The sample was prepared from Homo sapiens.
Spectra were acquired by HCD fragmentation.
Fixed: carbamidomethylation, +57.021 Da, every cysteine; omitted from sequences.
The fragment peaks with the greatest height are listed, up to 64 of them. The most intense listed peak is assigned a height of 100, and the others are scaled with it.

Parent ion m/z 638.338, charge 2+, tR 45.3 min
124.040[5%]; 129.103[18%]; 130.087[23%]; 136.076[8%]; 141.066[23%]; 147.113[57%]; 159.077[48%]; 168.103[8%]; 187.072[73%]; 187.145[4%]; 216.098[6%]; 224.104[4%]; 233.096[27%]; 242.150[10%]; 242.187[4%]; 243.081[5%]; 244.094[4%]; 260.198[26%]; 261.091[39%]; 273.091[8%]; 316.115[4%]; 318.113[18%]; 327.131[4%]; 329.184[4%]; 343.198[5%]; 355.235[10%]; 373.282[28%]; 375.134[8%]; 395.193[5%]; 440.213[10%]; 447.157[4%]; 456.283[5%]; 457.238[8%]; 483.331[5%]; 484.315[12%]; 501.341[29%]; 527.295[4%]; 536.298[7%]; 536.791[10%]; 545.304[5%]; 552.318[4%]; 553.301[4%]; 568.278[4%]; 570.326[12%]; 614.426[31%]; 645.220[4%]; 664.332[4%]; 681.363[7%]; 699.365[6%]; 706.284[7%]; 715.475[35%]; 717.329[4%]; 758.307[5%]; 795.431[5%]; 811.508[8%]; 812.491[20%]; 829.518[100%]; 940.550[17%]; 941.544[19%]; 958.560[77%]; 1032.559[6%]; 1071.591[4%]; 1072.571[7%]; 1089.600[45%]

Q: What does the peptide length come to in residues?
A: It contains 11 residues.

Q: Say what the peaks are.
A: 147.11 y1 +K, 260.20 y2 +I, 373.28 y3 +L, 501.34 y4 +Q, 614.43 y5 +L, 715.48 y6 +T, 829.52 y7 +N, 958.56 y8 +E, 1089.60 y9 +M, 545.30 y9++, 187.07 b2 +GE, 318.11 b3 +M, 447.16 b4 +E, 129.10 y1-H2O, 130.09 y1-NH3, 242.19 y2-H2O, 483.33 y4-H2O, 484.32 y4-NH3, 811.51 y7-H2O, 812.49 y7-NH3, 940.55 y8-H2O, 1071.59 y9-H2O, 1072.57 y9-NH3, 536.30 y9-H2O++, 536.79 y9-NH3++, 645.22 b6-NH3, 758.31 b7-NH3, 159.08 a2, 216.10 internal-NT, 233.10 internal-EM-CO, 242.15 internal-LQ, 243.08 internal-EM-H2O, 244.09 internal-EN, 261.09 internal-EM, 329.18 internal-NTL, 343.20 internal-TLQ, 355.24 internal-LQL, 375.13 internal-MEN, 456.28 internal-TLQL

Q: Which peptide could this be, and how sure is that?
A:
1) GEMENTLQLIK, 0.99

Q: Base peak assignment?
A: For m/z 829.518, the assignment is y7: the last 7 residues (NTLQLIK), charge 1+.

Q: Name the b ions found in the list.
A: b2, b3 and b4.

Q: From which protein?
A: Olfactomedin-like protein 3 (OLFML3, Q9NRN5), residues 233 to 243.